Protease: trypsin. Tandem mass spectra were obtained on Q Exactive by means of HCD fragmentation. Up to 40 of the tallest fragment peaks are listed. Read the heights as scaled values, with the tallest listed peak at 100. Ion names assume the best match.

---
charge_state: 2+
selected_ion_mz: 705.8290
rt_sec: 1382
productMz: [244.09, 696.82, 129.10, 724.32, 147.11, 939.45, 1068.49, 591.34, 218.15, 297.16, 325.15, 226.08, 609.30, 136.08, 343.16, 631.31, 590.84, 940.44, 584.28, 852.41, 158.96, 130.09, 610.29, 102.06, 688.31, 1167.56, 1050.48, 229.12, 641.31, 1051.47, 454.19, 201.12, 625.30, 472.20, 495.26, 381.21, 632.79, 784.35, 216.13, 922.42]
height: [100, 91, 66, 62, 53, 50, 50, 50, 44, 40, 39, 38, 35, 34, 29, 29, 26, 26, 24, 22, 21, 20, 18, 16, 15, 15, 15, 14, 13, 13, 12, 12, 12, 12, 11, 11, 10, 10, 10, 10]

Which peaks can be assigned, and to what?
147.11 (y1) | 218.15 (y2) | 381.21 (y3) | 495.26 (y4) | 609.30 (y5) | 724.32 (y6) | 852.41 (y7) | 939.45 (y8) | 1068.49 (y9) | 1167.56 (y10) | 584.28 (y10²⁺) | 641.31 (y11²⁺) | 244.09 (b2) | 343.16 (b3) | 472.20 (b4) | 129.10 (y1-H2O) | 130.09 (y1-NH3) | 201.12 (y2-NH3) | 922.42 (y8-NH3) | 1050.48 (y9-H2O) | 1051.47 (y9-NH3) | 226.08 (b2-H2O) | 325.15 (b3-H2O) | 454.19 (b4-H2O) | 784.35 (b7-H2O) | 102.06 (a1) | 696.82 (parent-H2O²⁺) | 216.13 (SK internal) | 229.12 (VE internal) | 136.08 (imm Y)

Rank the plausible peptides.
  ENVESKDNNYAK (0.99)

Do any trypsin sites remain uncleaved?
1 (after K6).

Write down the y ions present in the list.
y1, y2, y3, y4, y5, y6, y7, y8, y9, y10 and y11.